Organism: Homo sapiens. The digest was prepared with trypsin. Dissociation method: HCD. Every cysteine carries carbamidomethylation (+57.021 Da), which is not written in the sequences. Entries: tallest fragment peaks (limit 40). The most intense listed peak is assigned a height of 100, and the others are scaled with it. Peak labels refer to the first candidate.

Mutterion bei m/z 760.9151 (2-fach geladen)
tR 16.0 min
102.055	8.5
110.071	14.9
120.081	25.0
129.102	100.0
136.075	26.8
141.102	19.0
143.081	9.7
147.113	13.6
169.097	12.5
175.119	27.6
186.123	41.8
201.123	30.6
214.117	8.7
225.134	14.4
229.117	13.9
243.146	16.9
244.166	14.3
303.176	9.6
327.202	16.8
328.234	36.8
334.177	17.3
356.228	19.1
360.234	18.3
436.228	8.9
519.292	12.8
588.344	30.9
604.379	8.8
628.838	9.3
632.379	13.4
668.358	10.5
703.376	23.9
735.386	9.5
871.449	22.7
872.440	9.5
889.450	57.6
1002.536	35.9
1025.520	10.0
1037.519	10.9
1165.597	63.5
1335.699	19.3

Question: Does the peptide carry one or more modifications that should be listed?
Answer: No modification to report.

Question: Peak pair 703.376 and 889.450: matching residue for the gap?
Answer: The peaks are 186.074 apart, matching tryptophan (W) with residue mass 186.079.

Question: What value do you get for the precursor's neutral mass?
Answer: A neutral mass of 1519.816 Da follows from (m/z − 1.00728) × 2.

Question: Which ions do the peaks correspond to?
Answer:
129.102  y1-H2O
1165.597  y9
889.450  y7
186.123  b2
328.234  a4
1002.536  y8
588.344  y5
201.123  internal VE-CO
136.075  imm Y
703.376  y6
871.449  y7-H2O
1335.699  y11
356.228  b4
360.234  y3
334.177  internal GIY
243.146  b3
225.134  b3-H2O
229.117  internal VE
147.113  y1
632.379  b6
519.292  b5
169.097  b2-NH3
668.358  y11²⁺
436.228  y7-H2O²⁺
604.379  a6
102.055  imm E

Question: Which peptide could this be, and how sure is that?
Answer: GKGIYLWDVEGRK (prob. 99%)

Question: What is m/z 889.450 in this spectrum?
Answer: For m/z 889.450, the assignment is y7: the last 7 residues (WDVEGRK), charge 1+.

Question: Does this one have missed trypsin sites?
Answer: Missed cleavage count: 2; located after K2 and R12.